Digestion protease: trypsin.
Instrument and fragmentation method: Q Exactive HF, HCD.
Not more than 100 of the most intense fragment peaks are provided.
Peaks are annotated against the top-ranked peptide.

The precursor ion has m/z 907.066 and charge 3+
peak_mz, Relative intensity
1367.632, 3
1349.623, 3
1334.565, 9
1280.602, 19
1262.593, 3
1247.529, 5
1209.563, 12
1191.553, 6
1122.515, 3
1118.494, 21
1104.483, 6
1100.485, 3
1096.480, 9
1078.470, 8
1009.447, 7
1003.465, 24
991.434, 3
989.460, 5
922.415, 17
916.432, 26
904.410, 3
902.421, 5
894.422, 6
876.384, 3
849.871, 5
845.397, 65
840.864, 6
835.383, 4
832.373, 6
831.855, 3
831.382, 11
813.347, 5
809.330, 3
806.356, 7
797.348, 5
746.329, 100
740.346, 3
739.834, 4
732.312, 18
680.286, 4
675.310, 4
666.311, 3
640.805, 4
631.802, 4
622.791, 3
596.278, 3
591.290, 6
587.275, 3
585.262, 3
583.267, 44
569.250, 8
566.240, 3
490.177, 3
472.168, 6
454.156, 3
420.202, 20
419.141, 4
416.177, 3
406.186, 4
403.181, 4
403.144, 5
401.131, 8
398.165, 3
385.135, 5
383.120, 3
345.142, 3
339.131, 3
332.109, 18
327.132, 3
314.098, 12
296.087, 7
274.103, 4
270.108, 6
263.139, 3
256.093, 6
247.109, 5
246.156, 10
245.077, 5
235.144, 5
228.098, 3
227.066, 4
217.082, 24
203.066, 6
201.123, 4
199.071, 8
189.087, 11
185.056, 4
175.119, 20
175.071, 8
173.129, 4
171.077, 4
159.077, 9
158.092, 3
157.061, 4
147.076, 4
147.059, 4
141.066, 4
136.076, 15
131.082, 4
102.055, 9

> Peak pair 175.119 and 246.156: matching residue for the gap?
The gap comes to 71.037. The residue that fits is alanine (A), residue mass 71.037.

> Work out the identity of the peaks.
175.119 = y1 +R, 246.156 = y2 +A, 420.202 = y3 +C[Propionamide], 583.267 = y4 +Y, 746.329 = y5 +Y, 845.397 = y6 +V, 916.432 = y7 +A, 1003.465 = y8 +S, 1118.494 = y9 +D, 1247.529 = y10 +E, 1334.565 = y11 +S, 175.071 = b2 +SS, 158.092 = y1-17, 566.240 = y4-17, 1100.485 = y9-18, 157.061 = b2-18, 345.142 = b4-18, 416.177 = b5-18, 147.076 = a2, 131.082 = int SA-28, 141.066 = int SA-18, 159.077 = int SA, 171.077 = int ST-18, 173.129 = int SL-28, 185.056 = int DS-18, 189.087 = int ST, 199.071 = int SE-18, 201.123 = int SL, 203.066 = int DS, 217.082 = int SE, 227.066 = int ED-18, 235.144 = int VY-28, 245.077 = int ED, 256.093 = int DSA-18, 263.139 = int VY, 274.103 = int DSA, 314.098 = int SED-18, 327.132 = int YY, 332.109 = int SED, 403.144 = int EDSA, 419.141 = int SEDS, 102.055 = immonium E, 136.076 = immonium Y

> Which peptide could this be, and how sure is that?
  SSSTAYMELNSLTSEDSAVYYC[Propionamide]AR, probability 90%

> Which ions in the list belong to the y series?
y1, y2, y3, y4, y5, y6, y7, y8, y9, y10 and y11.